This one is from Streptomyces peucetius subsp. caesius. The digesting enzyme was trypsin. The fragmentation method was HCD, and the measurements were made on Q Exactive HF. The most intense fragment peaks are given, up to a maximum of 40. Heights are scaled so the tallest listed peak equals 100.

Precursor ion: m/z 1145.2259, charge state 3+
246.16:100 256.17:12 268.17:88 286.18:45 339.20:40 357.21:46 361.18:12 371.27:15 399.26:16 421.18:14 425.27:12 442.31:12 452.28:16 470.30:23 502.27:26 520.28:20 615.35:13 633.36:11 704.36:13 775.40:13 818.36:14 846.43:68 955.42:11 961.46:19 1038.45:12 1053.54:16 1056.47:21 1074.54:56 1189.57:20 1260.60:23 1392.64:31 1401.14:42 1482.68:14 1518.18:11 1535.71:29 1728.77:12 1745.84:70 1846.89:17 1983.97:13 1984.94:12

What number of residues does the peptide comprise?
32 residues in total.

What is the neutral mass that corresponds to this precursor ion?
A neutral mass of 3432.656 Da follows from (m/z − 1.00728) × 3.

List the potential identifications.
- LTALAYPEGHPYHHTPIGSMADLDAATLEDAR [0.99]

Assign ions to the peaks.
| m/z | ion |
|---|---|
| 246.16 | y(2) |
| 256.17 | internal-ALA |
| 268.17 | b(3)-H2O |
| 286.18 | b(3) |
| 357.21 | internal-TALA |
| 361.18 | y(3) |
| 371.27 | a(4) |
| 399.26 | b(4) |
| 421.18 | internal-PEGH |
| 442.31 | a(5) |
| 452.28 | b(5)-H2O |
| 470.30 | b(5) |
| 615.35 | b(6)-H2O |
| 633.36 | b(6) |
| 704.36 | y(6) |
| 775.40 | y(7) |
| 846.43 | y(8) |
| 961.46 | y(9) |
| 1053.54 | b(10) |
| 1074.54 | y(10) |
| 1189.57 | y(11) |
| 1260.60 | y(12) |
| 1392.64 | y(26)-NH3²⁺ |
| 1401.14 | y(26)²⁺ |
| 1482.68 | y(27)²⁺ |
| 1518.18 | y(28)²⁺ |
| 1535.71 | y(15) |
| 1745.84 | y(17) |
| 1846.89 | y(18) |
| 1983.97 | y(19) |

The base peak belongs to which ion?
m/z 246.16 is y(2): the last 2 residues (AR), charge 1+.